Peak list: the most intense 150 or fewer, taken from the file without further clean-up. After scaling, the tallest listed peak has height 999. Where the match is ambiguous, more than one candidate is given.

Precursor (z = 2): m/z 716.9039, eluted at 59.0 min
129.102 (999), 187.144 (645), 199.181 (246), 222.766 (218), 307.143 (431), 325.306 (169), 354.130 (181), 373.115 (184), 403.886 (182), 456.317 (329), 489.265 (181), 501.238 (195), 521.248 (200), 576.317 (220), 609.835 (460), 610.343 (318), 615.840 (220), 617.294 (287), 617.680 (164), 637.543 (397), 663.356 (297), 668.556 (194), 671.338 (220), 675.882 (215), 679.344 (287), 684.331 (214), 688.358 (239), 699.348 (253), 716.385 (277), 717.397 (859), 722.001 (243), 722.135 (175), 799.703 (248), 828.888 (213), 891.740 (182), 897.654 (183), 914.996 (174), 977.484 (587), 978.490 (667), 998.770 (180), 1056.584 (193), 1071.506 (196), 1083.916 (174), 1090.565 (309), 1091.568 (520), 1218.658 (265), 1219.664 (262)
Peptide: TIKLWNTLGVC[Carbamidomethyl]K 0.90
Elemental formula: C65H109N17O17S; Calculated mass: 1431.7908 Da; Intensity explained: 39%; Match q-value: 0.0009; Protein match: Small ribosomal subunit protein RACK1 (Rack1, P68040); Residues: 128-139; Protein's organism: Mus musculus; Neutral mass: 1431.793 Da; Order not fixed by the main ion series: T1-I2, W5-T7, L8-V10, C11-K12
Explained peaks: 307.143 -> y2 | 576.317 -> y5 | 977.484 -> y8 | 1090.565 -> y9 | 1218.658 -> y10 | 609.835 -> y10^2 | 456.317 -> b4 | 129.102 -> y1-H2O | 187.144 -> a2 | 610.343 -> y10^2 iso1 | 978.490 -> y8 iso1 | 1219.664 -> y10 iso1

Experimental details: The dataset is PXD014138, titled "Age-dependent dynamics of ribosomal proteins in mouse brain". Species of origin: Mus musculus. Conditions of this sample: strain: CD-1 IGS. Proteins were digested with trypsin. Acquisition was done on Orbitrap Fusion.